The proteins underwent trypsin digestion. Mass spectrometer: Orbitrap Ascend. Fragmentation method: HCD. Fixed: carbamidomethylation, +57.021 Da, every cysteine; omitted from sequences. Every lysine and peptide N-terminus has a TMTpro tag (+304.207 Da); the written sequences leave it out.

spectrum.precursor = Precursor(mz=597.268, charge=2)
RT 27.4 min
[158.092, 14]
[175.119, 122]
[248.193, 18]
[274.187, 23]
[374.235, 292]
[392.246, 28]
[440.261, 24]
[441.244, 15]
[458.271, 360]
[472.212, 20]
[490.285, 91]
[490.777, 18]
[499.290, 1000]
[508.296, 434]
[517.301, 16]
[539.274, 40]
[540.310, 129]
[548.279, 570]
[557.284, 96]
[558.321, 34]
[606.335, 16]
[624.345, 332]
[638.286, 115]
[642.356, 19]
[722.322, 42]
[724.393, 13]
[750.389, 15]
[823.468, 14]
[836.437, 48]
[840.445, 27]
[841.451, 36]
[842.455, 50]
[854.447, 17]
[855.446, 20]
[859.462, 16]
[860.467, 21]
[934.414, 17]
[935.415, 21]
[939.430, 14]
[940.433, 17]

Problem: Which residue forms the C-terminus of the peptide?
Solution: Arginine (R)

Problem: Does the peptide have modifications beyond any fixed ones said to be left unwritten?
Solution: Yes, it has phosphorylation on S1 and phosphorylation on S3.

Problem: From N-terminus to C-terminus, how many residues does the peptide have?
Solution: Residues: 7.

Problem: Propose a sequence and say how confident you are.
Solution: S(ph)PS(ph)PSVR, probability 99%

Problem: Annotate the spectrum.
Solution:
158.09: y1-NH3
175.12: y1
274.19: y2
440.26: y4-H2O
441.24: y4-NH3
458.27: y4
472.21: b1
548.28: p-H3PO4²⁺
624.35: y6-H3PO4
638.29: b3-H3PO4
722.32: y6

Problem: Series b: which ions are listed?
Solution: b1.

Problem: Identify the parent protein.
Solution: Nuclear receptor corepressor 1 (NCOR1, O75376), residues 1756 to 1762 (shared; other genes: 2).